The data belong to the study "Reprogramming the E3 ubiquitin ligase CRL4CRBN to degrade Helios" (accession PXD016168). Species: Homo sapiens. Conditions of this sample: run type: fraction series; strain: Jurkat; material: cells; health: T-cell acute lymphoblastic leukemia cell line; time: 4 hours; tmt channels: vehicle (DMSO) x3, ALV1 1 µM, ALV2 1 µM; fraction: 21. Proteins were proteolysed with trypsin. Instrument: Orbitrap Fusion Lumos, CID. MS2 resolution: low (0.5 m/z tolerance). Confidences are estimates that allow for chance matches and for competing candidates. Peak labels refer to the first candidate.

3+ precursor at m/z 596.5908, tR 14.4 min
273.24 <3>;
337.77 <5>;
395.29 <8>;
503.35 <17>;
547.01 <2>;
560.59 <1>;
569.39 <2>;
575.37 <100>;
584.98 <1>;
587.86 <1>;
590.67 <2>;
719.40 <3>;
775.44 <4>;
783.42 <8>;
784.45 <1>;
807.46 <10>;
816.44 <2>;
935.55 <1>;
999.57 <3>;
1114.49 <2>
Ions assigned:
* 337.77 = y5++
* 395.29 = y6++
* 503.35 = y8++
* 590.67 = precursor-H2O+++
* 783.42 = b4
* 784.45 = b4 iso1
* 807.46 = b11++
* 999.57 = b6
* 1114.49 = b7
Likeliest peptide: [TMT6plex]-C[Carbamidomethyl]M[Oxidation]MDTDDEVRDR
Estimated probability: 55%
Other possibilities: [TMT6plex]-C[Carbamidomethyl]MM[Oxidation]DTDDEVRDR, 40%
Observed mass: 1786.751 Da